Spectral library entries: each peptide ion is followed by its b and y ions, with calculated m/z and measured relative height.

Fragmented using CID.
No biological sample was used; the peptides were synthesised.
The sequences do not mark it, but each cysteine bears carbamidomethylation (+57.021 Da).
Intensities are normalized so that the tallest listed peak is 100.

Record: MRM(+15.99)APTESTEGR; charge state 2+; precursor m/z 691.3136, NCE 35
{232.140, 100%} <y2>
{549.263, 100%} <y5>
{833.364, 100%} <b7>
{876.406, 100%} <y8>
{1150.487, 100%} <b10>

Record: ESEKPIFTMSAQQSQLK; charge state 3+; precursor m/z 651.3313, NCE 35
{217.082, 6%} <b2>
{260.197, 18%} <y2>
{346.124, 3%} <b3>
{366.206, 7%} <y6 2+>
{388.255, 21%} <y3>
{401.725, 8%} <y7 2+>
{416.216, 4%} <b7 2+>
{445.241, 29%} <y8 2+>
{466.740, 3%} <b8 2+>
{474.219, 4%} <b4>
{475.287, 89%} <y4>
{510.761, 19%} <y9 2+>
{532.260, 25%} <b9 2+>
{561.285, 22%} <y10 2+>
{571.272, 4%} <b5>
{575.776, 33%} <b10 2+>
{603.346, 65%} <y5>
{611.295, 24%} <b11 2+>
{675.324, 28%} <b12 2+>
{684.356, 10%} <b6>
{691.361, 1%} <y12 2+>
{731.405, 100%} <y6>
{739.887, 64%} <y13 2+>
{782.869, 22%} <b14 2+>
{802.442, 36%} <y7>
{803.935, 17%} <y14 2+>
{831.425, 10%} <b7>
{846.898, 68%} <b15 2+>
{868.456, 4%} <y15 2+>
{889.474, 44%} <y8>
{903.441, 79%} <b16 2+>
{932.472, 11%} <b8>
{1020.514, 6%} <y9>
{1063.513, 8%} <b9>
{1121.562, 1%} <y10>
{1221.582, 8%} <b11>
{1349.641, 1%} <b12>
{1564.731, 1%} <b14>

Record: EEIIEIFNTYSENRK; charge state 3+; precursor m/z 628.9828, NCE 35
{506.246, 5%} <y8 2+>
{579.781, 26%} <y9 2+>
{614.303, 1%} <b5>
{636.323, 18%} <y10 2+>
{700.844, 100%} <y11 2+>
{757.386, 47%} <y12 2+>
{813.928, 14%} <y13 2+>

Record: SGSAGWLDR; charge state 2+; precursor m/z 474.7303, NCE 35
{145.061, 2%} <b2>
{175.119, 11%} <y1>
{232.093, 10%} <b3>
{290.146, 15%} <y2>
{295.158, 2%} <y4 2+>
{303.130, 12%} <b4>
{359.188, 2%} <y6 2+>
{360.151, 6%} <b5>
{402.704, 21%} <y7 2+>
{403.230, 50%} <y3>
{431.214, 5%} <y8 2+>
{546.231, 14%} <b6>
{589.309, 32%} <y4>
{646.331, 100%} <y5>
{659.315, 6%} <b7>
{717.368, 17%} <y6>
{774.342, 6%} <b8>
{804.400, 8%} <y7>

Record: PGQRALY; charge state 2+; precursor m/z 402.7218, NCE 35
{155.081, 7%} <b2>
{182.081, 44%} <y1>
{220.124, 4%} <b4 2+>
{255.643, 10%} <b5 2+>
{283.140, 4%} <b3>
{295.165, 9%} <y2>
{312.185, 100%} <b6 2+>
{325.685, 1%} <y5 2+>
{439.241, 9%} <b4>
{510.278, 17%} <b5>
{522.303, 10%} <y4>
{623.362, 74%} <b6>
{650.362, 23%} <y5>
{707.383, 47%} <y6>